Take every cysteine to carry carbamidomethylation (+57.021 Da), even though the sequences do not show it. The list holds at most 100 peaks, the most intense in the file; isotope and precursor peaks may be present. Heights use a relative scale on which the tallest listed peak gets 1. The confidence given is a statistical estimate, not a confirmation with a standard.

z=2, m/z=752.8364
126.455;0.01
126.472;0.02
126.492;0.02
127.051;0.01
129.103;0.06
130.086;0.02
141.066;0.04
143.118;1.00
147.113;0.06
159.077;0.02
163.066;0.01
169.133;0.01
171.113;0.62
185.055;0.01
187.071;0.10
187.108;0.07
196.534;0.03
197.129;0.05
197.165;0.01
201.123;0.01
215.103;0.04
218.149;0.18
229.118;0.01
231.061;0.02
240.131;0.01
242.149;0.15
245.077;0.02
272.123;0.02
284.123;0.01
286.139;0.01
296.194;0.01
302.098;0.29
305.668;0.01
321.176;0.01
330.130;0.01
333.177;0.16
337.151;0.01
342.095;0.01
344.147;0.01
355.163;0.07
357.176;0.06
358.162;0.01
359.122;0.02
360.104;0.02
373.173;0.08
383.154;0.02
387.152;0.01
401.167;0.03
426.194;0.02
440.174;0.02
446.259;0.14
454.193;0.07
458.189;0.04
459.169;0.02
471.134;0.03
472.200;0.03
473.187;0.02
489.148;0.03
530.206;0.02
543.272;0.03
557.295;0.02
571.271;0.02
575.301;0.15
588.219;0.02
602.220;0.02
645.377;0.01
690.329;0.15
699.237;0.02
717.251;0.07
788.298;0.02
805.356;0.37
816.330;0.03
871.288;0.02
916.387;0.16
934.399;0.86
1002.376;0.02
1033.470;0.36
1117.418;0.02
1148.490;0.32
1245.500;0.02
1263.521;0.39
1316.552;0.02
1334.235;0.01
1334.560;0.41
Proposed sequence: GIADDVEDDELDAK - confident
Mods: none; Elemental formula: C61H97N15O29; Monoisotopic mass: 1503.6577 Da; Bond coverage: 12 of 13; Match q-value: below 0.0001; Source protein: SART-1 protein (SMACR_06216, A0A8S8ZSS8); Protein positions: 92-105; Species: Sordaria macrospora
Fragment assignments:
ion	m/z
a2	143.118
y8	934.399
b2	171.113
y12	1334.560
y11	1263.521
y7	805.356
y9	1033.470
y10	1148.490
int ADD	302.098
y2	218.149
y8-18	916.387
y3	333.177
y6	690.329
y5	575.301
b3	242.149
y4	446.259
int AD	187.071
b5-18	454.193
int DV-28	187.108
y1-18	129.103
y1	147.113
b4	357.176
int DV	215.103
int EDDE	489.148
int ADDV	401.167
b5	472.200
y12-18	1316.552
int DD	231.061
int DDEL	473.187
y11-18	1245.500
int ED	245.077
y1-17	130.086
int EDD	360.104
int AD-28	159.077
y5-18	557.295
b6	571.271
int DDVE	459.169
int DDV	330.130
int VE	229.118
int DVE	344.147
int EDD-18	342.095
y2-17	201.123
int DEL	358.162

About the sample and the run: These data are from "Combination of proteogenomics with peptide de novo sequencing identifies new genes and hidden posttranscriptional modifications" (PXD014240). Species of origin: Sordaria macrospora. Sample details: strain: R19027 (wild type); genotype: wild type; genome: PRJNA391581; material: mycelium; time: 7 days; medium: BMM liquid medium; method: trypsin digestion, pH 8. The peptides result from digestion with trypsin.